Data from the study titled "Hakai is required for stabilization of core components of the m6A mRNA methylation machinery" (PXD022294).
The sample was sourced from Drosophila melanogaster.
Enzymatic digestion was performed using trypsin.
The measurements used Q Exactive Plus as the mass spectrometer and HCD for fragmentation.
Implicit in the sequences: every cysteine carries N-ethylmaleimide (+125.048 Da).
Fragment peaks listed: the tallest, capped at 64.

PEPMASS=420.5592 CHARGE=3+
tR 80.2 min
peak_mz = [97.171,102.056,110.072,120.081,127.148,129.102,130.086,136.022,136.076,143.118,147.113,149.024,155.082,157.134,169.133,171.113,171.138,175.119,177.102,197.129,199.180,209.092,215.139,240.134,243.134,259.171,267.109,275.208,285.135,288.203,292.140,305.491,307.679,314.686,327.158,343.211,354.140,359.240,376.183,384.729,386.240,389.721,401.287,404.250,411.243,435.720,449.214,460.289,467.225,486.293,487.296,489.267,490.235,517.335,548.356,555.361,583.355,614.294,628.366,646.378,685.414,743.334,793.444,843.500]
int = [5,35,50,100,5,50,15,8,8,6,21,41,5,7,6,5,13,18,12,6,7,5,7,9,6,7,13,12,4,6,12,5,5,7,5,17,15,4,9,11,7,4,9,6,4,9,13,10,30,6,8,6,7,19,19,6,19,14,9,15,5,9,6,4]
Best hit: HESLFELEKK (99%)
Chemical formula: C57H90N14O18; Cleavages seen: 8 of 9; Precursor neutral mass: 1258.656 Da; Order taken from the database: H1-E2
Ions assigned:
m/z 147.113: y1+
m/z 275.208: y2+
m/z 404.250: y3+
m/z 517.335: y4+
m/z 259.171: y4++
m/z 646.378: y5+
m/z 793.444: y6+
m/z 267.109: b2+
m/z 354.140: b3+
m/z 467.225: b4+
m/z 614.294: b5+
m/z 743.334: b6+
m/z 129.102: y1-H2O+
m/z 130.086: y1-NH3+
m/z 386.240: y3-H2O+
m/z 628.366: y5-H2O+
m/z 314.686: y5-H2O++
m/z 449.214: b4-H2O+
m/z 215.139: internal EL-CO
m/z 243.134: internal EL
m/z 102.056: imm. E
m/z 110.072: imm. H
m/z 120.081: imm. F